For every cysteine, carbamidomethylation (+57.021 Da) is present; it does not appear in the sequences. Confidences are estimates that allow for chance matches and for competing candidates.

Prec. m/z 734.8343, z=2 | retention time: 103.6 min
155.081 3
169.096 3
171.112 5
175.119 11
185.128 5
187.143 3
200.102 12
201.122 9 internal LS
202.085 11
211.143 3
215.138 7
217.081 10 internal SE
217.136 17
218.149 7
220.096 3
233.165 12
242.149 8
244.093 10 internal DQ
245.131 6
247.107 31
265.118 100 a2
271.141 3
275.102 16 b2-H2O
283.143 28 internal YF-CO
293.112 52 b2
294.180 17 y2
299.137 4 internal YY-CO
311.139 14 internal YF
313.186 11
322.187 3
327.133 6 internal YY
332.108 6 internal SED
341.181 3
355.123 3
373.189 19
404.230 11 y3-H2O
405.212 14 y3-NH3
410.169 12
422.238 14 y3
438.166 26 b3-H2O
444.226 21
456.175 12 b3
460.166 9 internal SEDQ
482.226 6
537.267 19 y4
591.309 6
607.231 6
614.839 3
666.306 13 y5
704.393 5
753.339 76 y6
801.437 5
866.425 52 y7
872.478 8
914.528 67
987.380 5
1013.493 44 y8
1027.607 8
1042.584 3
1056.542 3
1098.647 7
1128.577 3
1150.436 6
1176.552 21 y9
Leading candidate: EYYFLSEDQFK (0.99)
PTMs: none
Calculated monoisotopic mass: 1467.6558 Da
Precursor error: -1.2 ppm
Bonds covered: 8 of 10
Taxon: Ruegeria pomeroyi
Order taken from the database: E1-Y2, F10-K11

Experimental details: Organisms in this study: Alteromonas macleodii and Ruegeria pomeroyi DSS-3. Recorded for this sample: strain: DSS-3; material: cells; medium: acetate. The proteins had been digested by trypsin. Instrument | Orbitrap Fusion.